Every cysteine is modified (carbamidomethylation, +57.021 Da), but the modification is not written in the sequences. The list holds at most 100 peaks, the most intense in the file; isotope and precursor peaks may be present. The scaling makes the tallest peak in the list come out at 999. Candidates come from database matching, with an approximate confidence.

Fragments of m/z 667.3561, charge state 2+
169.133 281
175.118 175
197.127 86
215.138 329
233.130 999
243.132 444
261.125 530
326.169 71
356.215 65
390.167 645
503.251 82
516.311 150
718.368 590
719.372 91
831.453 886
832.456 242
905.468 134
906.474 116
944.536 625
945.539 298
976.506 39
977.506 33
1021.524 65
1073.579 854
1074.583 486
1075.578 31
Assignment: M(ox)IEILSDEVIR
Reliability: 99%
PTMs: oxidation on M1
Formula: C57H100N14O20S
Theoretical neutral mass: 1332.6959 Da
Precursor error: +1.3 ppm
Share of listed intensity explained: 92%
Bond coverage: 6 of 10
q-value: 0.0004
Peaks accounted for: 175.118 y(1) | 197.127 b(2)-64 | 215.138 IE-28 internal | 233.130 a(2) | 243.132 IE internal | 261.125 b(2) | 326.169 b(3)-64 | 356.215 IEI internal | 390.167 b(3) | 503.251 b(4) | 516.311 y(4) | 718.368 y(6) | 719.372 y(6) 13C | 831.453 y(7) | 832.456 y(7) 13C | 944.536 y(8) | 945.539 y(8) 13C | 1073.579 y(9) | 1074.583 y(9) 13C | 1075.578 y(9) 13C2

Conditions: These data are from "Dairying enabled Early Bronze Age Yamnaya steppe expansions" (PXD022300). The sample: organism: Homo sapiens; material: dental calculus (ancient). Proteins were cut into peptides with trypsin. The spectra were recorded on Q Exactive HF.